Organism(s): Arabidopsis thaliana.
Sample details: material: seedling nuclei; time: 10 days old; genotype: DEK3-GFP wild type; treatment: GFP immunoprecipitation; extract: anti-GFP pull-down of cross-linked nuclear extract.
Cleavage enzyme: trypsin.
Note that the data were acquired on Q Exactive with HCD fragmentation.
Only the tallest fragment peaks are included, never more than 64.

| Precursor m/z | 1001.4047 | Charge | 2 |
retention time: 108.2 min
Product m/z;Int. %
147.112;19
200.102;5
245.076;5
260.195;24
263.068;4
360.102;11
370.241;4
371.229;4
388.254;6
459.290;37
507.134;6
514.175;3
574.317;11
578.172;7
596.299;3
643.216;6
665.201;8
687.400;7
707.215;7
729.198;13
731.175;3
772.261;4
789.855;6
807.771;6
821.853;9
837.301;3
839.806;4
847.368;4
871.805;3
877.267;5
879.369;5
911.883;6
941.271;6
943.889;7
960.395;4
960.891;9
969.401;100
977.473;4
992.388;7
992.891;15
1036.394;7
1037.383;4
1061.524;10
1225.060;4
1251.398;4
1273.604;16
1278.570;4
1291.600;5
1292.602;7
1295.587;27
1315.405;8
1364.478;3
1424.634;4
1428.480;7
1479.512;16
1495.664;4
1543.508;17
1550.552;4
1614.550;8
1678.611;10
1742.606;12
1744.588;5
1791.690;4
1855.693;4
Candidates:
1. DEDM(ox)AEPDNMEIDAQIK + a sodium ion in place of a proton (+21.982 Da) (site open) (0.90)
Observed mass: 2000.795 Da
Peak annotations:
  147.112 y1+
  200.102 internal AQ
  245.076 b2+
  260.195 y2+
  263.068 internal DM(ox)
  360.102 b3+
  370.241 y3-H2O+
  371.229 y3-NH3+
  388.254 y3+
  459.290 y4+
  507.134 b4+
  514.175 b5-CH4SO+
  574.317 y5+
  578.172 b5+
  643.216 b6-CH4SO+
  687.400 y6+
  707.215 b6+
  789.855 y14-CH4SO++
  821.853 y14++
  847.368 y15-CH4SO++
  879.369 y15++
  911.883 y16-CH4SO++
  941.271 b8+
  943.889 y16++
  969.401 precursor-CH4SO++
  992.388 precursor-H2O++
  992.891 precursor-NH3++
  1061.524 y9+
  1251.398 b11-CH4SO+
  1278.570 y11-NH3+
  1295.587 y11+
  1315.405 b11+
  1364.478 b12-CH4SO+
  1424.634 y12+
  1428.480 b12+
  1479.512 b13-CH4SO+
  1495.664 y13+
  1543.508 b13+
  1550.552 b14-CH4SO+
  1614.550 b14+
  1678.611 b15-CH4SO+
  1742.606 b15+
  1791.690 b16-CH4SO+
  1855.693 b16+